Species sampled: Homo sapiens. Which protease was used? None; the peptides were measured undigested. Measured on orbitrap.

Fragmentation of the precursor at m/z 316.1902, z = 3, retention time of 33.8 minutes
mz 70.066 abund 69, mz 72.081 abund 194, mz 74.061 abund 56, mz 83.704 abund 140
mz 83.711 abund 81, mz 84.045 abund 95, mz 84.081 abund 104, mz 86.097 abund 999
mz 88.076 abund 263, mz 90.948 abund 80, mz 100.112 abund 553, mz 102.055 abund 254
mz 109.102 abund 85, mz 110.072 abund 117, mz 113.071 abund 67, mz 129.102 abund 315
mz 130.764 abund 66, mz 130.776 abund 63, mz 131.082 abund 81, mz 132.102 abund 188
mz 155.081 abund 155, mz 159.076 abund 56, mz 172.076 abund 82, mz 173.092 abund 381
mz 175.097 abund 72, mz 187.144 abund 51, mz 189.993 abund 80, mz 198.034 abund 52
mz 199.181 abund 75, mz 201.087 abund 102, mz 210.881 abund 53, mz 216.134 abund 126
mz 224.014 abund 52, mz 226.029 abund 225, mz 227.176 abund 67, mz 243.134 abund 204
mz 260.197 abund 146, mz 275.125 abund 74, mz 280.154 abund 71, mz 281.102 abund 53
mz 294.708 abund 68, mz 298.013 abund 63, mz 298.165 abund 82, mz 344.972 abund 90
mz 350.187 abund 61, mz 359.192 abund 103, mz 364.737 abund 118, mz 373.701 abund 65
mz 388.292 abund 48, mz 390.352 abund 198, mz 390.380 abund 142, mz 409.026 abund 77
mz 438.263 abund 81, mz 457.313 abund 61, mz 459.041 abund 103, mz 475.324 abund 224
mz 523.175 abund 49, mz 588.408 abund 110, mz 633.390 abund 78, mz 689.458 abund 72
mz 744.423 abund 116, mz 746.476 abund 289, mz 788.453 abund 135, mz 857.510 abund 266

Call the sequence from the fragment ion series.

The precursor m/z of 316.1902 at charge 3+ translates to a neutral mass of 945.549 Da.

The y series is read from the C-terminus and starts from water plus a proton (19.018):
y1 132.102: +113.084 = L/I
y2 260.197: +128.095 = K
y3 388.292: +128.095 = K
y4 475.324: +87.032 = S
y5 588.408: +113.084 = L/I
y6 689.458: +101.050 = T
y7 746.476: +57.018 = G
How far from the last y ion to MH+? 200.08 = tentatively A + E, or C + P, order unknown

That gives (200.08 Da)GTLSKKL; these steps do not settle the rest. L stands for leucine or isoleucine, which have the same mass.

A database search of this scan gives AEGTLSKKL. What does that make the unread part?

AE accounts for the 200.08 gap (calc. 200.080).
Whole peptide: calculated 945.549 Da, measured 945.549.

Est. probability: 0.99
Ions assigned:
74.061: imm T
84.045: imm E-H2O
84.081: imm K-NH3
86.097: imm L/I
102.055: imm E
132.102: y1
173.092: a2
201.087: b2
260.197: y2
294.708: y5++
359.192: GTLS internal
364.737: y7-H2O++
388.292: y3
438.263: y8++
457.313: y4-H2O
475.324: y4
588.408: y5
689.458: y6
746.476: y7
857.510: y8-H2O